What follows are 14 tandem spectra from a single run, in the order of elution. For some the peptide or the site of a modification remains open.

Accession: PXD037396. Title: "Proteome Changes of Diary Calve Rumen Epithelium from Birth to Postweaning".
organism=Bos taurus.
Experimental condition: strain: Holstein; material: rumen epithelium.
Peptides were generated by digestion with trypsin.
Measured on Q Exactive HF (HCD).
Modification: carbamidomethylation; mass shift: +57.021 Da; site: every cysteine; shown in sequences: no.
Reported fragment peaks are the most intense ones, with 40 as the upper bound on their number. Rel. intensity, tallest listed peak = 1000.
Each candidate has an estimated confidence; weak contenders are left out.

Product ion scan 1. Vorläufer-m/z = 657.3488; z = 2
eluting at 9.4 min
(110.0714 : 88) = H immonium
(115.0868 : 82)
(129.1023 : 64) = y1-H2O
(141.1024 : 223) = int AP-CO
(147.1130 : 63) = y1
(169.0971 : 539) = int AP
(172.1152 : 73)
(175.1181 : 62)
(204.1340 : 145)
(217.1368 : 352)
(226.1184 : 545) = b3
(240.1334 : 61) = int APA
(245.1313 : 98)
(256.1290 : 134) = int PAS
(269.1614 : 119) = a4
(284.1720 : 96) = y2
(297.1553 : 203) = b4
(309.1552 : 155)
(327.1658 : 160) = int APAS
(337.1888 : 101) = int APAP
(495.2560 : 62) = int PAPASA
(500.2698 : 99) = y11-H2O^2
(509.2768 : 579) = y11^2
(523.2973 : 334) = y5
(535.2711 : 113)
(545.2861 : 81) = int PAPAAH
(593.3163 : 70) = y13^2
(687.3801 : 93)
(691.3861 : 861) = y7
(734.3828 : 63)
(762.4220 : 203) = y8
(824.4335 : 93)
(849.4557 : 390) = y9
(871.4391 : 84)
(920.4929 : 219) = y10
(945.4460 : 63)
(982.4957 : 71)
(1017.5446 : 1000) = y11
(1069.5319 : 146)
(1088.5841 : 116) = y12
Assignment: GAPAPASAPAPAAHK, probability 0.99
Mods: none | Chemical formula: C58H92N18O17 | Error: -4.4 ppm

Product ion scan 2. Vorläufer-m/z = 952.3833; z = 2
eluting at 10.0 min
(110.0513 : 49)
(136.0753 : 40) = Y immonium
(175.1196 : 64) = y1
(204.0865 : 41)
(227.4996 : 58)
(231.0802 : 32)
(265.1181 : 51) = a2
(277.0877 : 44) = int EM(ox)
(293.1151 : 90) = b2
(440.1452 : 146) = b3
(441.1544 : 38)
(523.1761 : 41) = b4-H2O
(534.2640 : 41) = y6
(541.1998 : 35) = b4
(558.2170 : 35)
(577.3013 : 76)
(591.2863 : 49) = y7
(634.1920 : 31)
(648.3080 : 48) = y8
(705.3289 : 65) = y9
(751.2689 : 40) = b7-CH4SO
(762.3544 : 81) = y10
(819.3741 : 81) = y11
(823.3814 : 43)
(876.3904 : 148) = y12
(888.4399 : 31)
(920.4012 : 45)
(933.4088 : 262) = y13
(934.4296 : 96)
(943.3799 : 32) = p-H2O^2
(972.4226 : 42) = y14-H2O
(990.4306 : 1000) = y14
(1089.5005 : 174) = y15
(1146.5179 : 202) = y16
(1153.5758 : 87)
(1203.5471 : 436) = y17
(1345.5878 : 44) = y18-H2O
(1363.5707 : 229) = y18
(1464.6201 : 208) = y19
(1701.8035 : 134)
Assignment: YEM(ox)TCGGVGGGGGGGGGGGTSR, probability 0.99
Mods: oxidation on M3 | Chemical formula: C72H114N26O31S2 | Error: -3.4 ppm

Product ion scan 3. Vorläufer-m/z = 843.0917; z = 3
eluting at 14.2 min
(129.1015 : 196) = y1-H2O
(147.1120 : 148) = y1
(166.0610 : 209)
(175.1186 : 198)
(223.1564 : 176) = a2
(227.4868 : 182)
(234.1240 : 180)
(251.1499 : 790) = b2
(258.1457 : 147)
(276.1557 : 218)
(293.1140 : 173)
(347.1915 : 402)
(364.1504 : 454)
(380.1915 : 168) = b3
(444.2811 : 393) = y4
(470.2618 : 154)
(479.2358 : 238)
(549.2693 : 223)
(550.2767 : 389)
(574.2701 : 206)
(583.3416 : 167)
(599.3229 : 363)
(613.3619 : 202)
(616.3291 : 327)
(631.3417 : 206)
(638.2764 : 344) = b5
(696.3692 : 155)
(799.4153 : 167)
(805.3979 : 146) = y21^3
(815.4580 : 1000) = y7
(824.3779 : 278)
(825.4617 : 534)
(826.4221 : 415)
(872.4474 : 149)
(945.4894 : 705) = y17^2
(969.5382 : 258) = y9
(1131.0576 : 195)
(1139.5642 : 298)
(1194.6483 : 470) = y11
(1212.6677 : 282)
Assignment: LHEEEPPQNMKPQPGNEKPLSK, probability 0.90
Mods: none | Chemical formula: C109H175N31O36S | Error: -0.2 ppm

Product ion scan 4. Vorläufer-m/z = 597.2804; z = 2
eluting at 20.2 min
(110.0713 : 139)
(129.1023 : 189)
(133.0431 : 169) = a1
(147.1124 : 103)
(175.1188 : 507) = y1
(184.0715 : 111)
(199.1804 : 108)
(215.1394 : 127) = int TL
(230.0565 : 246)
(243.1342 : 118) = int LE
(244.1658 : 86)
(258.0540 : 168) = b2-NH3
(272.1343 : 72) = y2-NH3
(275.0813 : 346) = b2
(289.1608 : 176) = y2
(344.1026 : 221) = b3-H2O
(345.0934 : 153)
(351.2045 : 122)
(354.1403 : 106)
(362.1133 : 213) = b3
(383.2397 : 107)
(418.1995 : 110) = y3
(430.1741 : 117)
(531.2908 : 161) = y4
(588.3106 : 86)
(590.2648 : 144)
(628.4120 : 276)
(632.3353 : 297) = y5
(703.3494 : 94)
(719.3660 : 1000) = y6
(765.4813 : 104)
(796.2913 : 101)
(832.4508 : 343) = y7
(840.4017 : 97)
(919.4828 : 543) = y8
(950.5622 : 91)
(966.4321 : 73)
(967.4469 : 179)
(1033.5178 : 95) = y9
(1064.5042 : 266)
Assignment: CNSLSTLENR, probability 0.99
Mods: only the fixed ones | Chemical formula: C46H80N16O19S | Error: -3.7 ppm

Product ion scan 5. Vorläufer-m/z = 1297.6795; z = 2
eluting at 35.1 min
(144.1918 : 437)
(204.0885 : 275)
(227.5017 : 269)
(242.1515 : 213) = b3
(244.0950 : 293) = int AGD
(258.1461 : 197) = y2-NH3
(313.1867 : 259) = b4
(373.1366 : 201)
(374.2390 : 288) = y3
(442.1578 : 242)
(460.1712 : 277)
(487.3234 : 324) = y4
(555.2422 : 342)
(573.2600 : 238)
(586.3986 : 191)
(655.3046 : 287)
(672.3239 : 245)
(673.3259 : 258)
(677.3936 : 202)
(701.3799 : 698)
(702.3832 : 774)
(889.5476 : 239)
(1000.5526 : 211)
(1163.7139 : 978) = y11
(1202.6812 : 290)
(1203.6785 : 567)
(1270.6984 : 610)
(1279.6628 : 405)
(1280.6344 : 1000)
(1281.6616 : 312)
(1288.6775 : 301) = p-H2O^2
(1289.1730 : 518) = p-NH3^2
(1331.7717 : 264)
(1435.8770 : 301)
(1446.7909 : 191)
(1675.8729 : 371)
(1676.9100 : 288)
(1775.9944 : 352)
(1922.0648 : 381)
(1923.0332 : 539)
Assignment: AVAAASGGAGDAMESGKPGPVQVVLVQK, probability 0.90
Mods: none | Chemical formula: C111H188N32O37S | Error: -3.4 ppm

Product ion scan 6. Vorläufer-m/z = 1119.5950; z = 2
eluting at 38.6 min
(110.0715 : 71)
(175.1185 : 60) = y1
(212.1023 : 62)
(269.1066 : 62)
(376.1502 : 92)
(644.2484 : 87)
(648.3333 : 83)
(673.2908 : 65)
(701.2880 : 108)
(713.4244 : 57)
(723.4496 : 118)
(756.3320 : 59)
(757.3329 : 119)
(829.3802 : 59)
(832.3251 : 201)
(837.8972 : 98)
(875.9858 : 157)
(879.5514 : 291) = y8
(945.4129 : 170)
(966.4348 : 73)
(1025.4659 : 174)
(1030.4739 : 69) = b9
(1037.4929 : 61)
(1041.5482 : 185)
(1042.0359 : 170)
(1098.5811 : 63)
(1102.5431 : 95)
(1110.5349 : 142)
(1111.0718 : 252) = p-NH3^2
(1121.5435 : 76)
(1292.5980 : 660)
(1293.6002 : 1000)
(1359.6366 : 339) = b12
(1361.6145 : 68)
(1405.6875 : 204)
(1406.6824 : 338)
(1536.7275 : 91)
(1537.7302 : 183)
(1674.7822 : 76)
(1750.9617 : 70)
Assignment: MIMATNRPDTLDPALLRPGR, probability 0.60 or another sequence or form, probability 0.40

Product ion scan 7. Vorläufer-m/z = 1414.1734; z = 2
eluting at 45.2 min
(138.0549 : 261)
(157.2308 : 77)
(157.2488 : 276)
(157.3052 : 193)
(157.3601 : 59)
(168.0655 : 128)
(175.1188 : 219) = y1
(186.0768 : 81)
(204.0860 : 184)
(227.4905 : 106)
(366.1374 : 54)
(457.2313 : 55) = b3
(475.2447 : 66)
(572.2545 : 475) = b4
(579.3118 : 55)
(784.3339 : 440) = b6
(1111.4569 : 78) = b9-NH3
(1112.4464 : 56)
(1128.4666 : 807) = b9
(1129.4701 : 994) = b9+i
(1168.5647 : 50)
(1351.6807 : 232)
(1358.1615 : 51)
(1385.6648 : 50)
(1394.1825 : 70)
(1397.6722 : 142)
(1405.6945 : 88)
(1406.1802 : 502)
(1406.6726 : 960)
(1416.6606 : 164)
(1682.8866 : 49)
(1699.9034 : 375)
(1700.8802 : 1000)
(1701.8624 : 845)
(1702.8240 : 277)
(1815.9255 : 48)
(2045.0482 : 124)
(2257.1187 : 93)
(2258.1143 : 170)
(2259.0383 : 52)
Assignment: NWRDPDQTDGPGLSYLSSHIANVER, probability 0.60 or another sequence or form, probability 0.40

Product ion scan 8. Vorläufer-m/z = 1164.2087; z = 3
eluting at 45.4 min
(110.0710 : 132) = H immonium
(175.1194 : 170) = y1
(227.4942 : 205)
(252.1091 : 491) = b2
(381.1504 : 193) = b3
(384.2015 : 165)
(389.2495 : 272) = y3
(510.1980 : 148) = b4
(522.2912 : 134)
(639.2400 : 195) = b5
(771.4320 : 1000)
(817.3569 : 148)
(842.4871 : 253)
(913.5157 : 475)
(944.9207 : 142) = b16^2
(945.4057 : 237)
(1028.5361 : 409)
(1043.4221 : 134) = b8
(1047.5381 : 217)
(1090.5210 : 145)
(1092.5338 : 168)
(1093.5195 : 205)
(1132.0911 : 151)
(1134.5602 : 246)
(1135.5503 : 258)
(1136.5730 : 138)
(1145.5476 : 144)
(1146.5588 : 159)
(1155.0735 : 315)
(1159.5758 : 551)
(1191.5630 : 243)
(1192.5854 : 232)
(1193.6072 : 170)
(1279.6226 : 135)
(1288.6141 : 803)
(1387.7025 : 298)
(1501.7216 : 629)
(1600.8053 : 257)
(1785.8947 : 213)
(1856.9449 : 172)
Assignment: NHEEEM(ox)KEFSNQLAGQVNVEM(ox)DAAPGVDLTR, probability 0.90
Mods: oxidation on M6 and oxidation on M21 | Chemical formula: C144H228N42O55S2 | Error: +7.6 ppm

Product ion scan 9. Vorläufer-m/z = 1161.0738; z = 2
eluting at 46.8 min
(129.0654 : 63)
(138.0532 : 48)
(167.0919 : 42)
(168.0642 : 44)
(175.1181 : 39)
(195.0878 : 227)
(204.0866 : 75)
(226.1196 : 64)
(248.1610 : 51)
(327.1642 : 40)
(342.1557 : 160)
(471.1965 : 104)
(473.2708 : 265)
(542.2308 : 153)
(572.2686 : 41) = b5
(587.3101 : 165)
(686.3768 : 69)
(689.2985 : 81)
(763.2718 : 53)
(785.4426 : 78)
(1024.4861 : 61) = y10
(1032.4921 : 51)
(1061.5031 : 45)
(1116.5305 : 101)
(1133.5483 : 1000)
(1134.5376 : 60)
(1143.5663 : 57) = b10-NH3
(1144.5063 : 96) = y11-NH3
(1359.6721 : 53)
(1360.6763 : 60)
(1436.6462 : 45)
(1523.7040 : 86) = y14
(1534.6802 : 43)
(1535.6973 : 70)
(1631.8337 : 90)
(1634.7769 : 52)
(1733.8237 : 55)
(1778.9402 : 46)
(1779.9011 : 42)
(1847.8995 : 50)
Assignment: SLNQEIISQFHYSAAEGDIAK, probability 0.60 or another sequence or form, probability 0.40
Likely interfering peptide: GHFEAFGTLTDCVVVVNPQTK [z=2] - 195.0878 [b2]; 248.1610 [y2]; 342.1557 [b3]; 471.1965 [b4]; 473.2708 [y4]; 1061.5031 [b10]

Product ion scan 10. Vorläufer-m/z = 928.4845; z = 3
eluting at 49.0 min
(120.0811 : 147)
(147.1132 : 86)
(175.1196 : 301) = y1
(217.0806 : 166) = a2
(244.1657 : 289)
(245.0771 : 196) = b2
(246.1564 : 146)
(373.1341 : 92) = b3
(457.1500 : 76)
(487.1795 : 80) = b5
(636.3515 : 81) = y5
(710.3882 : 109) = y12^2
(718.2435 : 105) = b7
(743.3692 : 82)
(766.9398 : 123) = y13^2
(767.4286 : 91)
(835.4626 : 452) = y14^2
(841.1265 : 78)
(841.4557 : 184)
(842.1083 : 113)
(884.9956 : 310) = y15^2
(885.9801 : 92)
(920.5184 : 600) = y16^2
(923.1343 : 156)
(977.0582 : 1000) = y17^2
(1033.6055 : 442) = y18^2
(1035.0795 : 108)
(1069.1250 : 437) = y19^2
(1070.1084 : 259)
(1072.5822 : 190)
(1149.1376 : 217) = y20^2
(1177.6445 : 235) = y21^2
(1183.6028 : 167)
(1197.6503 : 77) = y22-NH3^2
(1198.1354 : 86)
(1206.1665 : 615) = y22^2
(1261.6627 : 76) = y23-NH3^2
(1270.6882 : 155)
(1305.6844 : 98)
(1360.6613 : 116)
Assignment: DEQGGCAILAVHLNTLLGERPVQHR, probability 0.99
Mods: only the fixed ones | Chemical formula: C118H195N39O37S | Error: +0.7 ppm

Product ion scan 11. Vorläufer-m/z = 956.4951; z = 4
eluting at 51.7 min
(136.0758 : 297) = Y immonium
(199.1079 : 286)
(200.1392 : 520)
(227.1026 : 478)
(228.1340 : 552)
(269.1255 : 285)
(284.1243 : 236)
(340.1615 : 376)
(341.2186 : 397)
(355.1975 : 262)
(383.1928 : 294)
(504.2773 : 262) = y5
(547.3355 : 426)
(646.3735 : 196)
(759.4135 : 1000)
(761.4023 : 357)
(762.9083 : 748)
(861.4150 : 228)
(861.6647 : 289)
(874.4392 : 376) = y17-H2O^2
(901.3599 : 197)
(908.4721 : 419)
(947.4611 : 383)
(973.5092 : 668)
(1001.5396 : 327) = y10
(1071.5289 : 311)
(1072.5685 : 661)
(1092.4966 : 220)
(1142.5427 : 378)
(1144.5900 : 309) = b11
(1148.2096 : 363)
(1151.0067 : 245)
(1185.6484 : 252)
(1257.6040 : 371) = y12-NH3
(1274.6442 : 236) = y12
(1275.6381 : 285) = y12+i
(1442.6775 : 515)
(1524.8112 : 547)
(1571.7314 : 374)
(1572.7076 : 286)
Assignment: AHGLLDSHTVLQISSAKPSDAGTYVCLAQNALGTAQK, probability 0.60 or another sequence or form, probability 0.40

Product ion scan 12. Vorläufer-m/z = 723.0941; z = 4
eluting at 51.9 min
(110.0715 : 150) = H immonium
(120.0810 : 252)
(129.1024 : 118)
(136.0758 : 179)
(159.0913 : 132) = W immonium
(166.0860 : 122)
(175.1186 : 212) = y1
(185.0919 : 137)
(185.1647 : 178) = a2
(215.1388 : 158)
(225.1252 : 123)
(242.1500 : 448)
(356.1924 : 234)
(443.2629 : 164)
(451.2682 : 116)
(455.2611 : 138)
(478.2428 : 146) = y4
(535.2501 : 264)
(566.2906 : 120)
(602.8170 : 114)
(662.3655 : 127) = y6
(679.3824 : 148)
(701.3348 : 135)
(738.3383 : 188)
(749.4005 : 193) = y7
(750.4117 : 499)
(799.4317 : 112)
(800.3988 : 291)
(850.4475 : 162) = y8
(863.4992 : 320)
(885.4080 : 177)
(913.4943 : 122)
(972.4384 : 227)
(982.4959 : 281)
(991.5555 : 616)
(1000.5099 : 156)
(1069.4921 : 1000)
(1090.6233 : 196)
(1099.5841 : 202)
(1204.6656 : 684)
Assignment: VLQEDRDHWDEVKEEMTSALATMR, probability 0.60 or another sequence or form, probability 0.40
Likely interfering peptide: LQNVQIALDYLR [z=2] - 242.1500 [b2]; 356.1924 [b3]; 451.2682 [y3]; 455.2611 [b4]; 566.2906 [y4]; 679.3824 [y5]; 750.4117 [y6]; 863.4992 [y7]; 991.5555 [y8]; 1090.6233 [y9]; 1204.6656 [y10]

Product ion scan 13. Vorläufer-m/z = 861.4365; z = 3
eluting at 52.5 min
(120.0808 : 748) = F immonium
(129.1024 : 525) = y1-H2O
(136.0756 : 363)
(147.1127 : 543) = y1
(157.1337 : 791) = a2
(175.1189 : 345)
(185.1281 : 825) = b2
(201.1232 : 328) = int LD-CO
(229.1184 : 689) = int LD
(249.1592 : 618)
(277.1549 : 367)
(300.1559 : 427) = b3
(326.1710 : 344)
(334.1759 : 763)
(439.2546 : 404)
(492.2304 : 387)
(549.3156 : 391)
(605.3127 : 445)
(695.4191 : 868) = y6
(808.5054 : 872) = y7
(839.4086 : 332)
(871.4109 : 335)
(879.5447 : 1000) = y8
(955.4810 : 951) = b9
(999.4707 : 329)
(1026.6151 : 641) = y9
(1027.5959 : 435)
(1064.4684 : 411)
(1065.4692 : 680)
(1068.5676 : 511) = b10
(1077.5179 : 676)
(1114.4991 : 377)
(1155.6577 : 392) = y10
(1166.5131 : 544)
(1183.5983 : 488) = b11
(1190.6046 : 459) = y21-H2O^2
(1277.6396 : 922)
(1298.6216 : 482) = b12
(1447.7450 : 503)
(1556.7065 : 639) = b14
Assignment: LADVDRDGLLDDEEFALANHLIK, probability 0.99
Mods: none | Chemical formula: C113H180N30O39 | Error: -5.7 ppm

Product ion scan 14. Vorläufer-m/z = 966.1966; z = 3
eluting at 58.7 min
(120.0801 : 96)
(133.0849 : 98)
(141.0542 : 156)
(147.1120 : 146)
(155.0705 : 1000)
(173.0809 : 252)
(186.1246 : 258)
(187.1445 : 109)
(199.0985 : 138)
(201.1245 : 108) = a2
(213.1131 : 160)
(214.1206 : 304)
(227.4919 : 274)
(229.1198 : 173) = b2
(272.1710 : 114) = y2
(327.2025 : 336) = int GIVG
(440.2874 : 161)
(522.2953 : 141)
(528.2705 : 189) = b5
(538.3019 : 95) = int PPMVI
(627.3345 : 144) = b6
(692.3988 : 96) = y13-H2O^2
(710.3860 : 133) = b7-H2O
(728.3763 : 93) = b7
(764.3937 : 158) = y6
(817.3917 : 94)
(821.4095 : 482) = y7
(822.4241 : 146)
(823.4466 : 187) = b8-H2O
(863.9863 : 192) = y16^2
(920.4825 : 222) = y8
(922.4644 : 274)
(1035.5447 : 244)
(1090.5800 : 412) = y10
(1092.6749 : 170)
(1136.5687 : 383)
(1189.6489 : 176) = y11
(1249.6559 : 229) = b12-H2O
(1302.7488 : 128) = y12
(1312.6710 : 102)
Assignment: EVVEAVTIVETPPMVIVGIVGYVETPR, probability 0.90
Mods: none | Chemical formula: C132H218N30O40S | Error: +0.4 ppm